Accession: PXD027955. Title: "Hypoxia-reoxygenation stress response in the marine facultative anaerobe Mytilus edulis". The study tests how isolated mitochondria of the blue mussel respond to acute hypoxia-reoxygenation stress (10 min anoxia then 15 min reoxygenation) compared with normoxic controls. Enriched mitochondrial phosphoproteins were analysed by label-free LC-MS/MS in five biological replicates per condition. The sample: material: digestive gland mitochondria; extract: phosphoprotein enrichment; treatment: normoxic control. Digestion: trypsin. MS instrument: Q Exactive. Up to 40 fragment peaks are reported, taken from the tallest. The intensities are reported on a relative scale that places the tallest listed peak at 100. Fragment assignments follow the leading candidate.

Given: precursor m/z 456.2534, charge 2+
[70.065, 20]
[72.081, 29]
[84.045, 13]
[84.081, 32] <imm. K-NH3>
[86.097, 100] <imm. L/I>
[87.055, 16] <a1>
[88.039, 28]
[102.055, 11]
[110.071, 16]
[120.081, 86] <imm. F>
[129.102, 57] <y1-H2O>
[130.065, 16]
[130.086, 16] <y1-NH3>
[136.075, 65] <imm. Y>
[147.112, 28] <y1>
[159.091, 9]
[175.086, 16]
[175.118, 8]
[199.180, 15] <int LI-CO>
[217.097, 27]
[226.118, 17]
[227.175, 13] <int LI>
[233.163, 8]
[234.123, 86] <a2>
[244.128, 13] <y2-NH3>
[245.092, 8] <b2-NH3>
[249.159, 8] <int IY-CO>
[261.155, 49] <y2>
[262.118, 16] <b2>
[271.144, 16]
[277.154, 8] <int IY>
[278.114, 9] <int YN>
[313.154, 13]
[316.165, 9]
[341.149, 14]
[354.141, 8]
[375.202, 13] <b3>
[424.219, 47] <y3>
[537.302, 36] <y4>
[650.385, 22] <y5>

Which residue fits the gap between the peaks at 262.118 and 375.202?
The step is 113.084; leucine or isoleucine (L/I) has residue mass 113.084 and matches it.

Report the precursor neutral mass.
910.492 Da, obtained as 2 × (m/z − 1.00728).

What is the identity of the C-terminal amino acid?
That is lysine (K).

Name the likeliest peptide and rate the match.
{"NFLIYNK": "99%"}

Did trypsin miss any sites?
Missed cleavages: none.

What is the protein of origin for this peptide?
Uncharacterized protein (MEDL_61261, A0A8S3UU30), residues 4 to 10; it is shared, with other genes numbering 1.

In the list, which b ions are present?
b2 and b3.

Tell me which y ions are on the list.
y1, y2, y3, y4 and y5.